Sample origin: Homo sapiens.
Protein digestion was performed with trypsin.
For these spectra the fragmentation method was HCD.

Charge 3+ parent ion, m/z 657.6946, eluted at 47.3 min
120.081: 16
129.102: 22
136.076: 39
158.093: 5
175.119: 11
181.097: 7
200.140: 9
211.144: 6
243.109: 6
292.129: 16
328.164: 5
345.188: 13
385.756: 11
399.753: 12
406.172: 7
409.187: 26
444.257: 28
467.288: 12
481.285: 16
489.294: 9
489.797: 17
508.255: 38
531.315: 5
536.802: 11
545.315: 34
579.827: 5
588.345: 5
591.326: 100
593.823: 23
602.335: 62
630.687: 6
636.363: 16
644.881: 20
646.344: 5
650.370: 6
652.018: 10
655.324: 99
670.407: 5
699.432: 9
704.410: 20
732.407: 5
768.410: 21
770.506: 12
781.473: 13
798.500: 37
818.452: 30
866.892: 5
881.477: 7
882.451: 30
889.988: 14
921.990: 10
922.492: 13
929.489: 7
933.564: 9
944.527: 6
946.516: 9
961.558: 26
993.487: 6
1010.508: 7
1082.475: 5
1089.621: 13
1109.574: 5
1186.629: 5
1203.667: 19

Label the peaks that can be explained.
175.12: y1+ +R
409.19: y3+ +SM(ox)
508.26: y4+ +V
655.32: y5+ +F
328.16: y5++
768.41: y6+ +I
882.45: y7+ +N
1010.51: y8+ +Q
921.99: y15++
489.29: b4+
699.43: b6+ +PL
798.50: b7+ +V
399.75: b7++
961.56: b8+ +Y
481.29: b8++
1089.62: b9+ +Q
545.32: b9++
1203.67: b10+ +N
602.34: b10++
732.41: b12++ +IF
158.09: y1-NH3+
345.19: y3-CH4SO+
444.26: y4-CH4SO+
591.33: y5-CH4SO+
704.41: y6-CH4SO+
818.45: y7-CH4SO+
946.52: y8-CH4SO+
993.49: y8-NH3+
1109.57: y9-CH4SO+
889.99: y15-CH4SO++
781.47: b7-NH3+
944.53: b8-NH3+
536.80: b9-NH3++
1186.63: b10-NH3+
593.82: b10-NH3++
650.37: b11-NH3++
770.51: a7+
933.56: a8+
636.36: p-CH4SO+++
652.02: p-NH3+++
211.14: int PL
243.11: int QN
292.13: int YQ
406.17: int YQN
120.08: imm. F
136.08: imm. Y
922.49: y15++ isotope

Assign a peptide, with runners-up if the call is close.
KGFRPLVYQNIFVSM(ox)R (99%)